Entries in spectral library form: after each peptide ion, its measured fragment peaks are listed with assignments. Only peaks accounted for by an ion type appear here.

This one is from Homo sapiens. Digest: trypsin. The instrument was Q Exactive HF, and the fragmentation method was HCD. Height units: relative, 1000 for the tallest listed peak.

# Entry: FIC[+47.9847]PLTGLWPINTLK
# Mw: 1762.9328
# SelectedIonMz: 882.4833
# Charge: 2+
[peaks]
147.113 -> 92 "y1"
183.150 -> 175 "int(PL-CO)"
211.146 -> 98 "int(PL)"
233.166 -> 175 "a2"
260.197 -> 59 "y2"
261.160 -> 82 "b2"
325.189 -> 104 "int(PIN)"
361.245 -> 81 "y3"
412.151 -> 119 "b3"
426.235 -> 100 "int(PINT)"
475.293 -> 228 "y4"
509.202 -> 139 "b4"
521.315 -> 51 "y9 2+"
594.299 -> 205 "a5"
622.291 -> 51 "b5"
667.407 -> 57 "y6-H2O"
667.900 -> 57 "y12-H2O 2+"
668.397 -> 189 "y6-NH3"
685.428 -> 1000 "y6"
723.339 -> 70 "b6"
854.475 -> 54 "y7-NH3"
871.508 -> 490 "y7"
873.481 -> 68 "precursor-H2O 2+"
984.580 -> 103 "y8"
1024.576 -> 50 "y9-NH3"
1041.614 -> 661 "y9"
1142.666 -> 300 "y10"
1352.783 -> 73 "y12"
//
ID confidence: 0.90

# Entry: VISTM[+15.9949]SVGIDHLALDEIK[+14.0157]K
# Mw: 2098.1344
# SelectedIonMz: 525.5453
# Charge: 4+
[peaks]
147.114 -> 179 "y1"
161.092 -> 167 "int(ST-CO)"
173.129 -> 151 "int(IS-CO)"
183.113 -> 130 "int(IS-H2O)"
185.165 -> 1000 "a2"
187.107 -> 111 "int(SV)"
189.088 -> 123 "int(ST)"
195.150 -> 112 "b2-H2O"
201.124 -> 184 "int(IS)"
213.162 -> 286 "b2"
289.224 -> 140 "y2"
531.348 -> 191 "y4"
540.823 -> 128 "y9 2+"
598.336 -> 133 "y10 2+"
646.375 -> 212 "y5"
674.389 -> 154 "y12-H2O 2+"
683.396 -> 674 "y12 2+"
724.401 -> 129 "y13-NH3 2+"
727.395 -> 104 "b14 2+"
732.925 -> 192 "y13 2+"
734.365 -> 226 "b7"
759.467 -> 197 "y6"
776.448 -> 481 "y14 2+"
817.954 -> 99 "y15-CH4SO 2+"
830.498 -> 469 "y7"
841.446 -> 98 "y15-NH3 2+"
849.956 -> 183 "y15 2+"
//
ID confidence: 0.85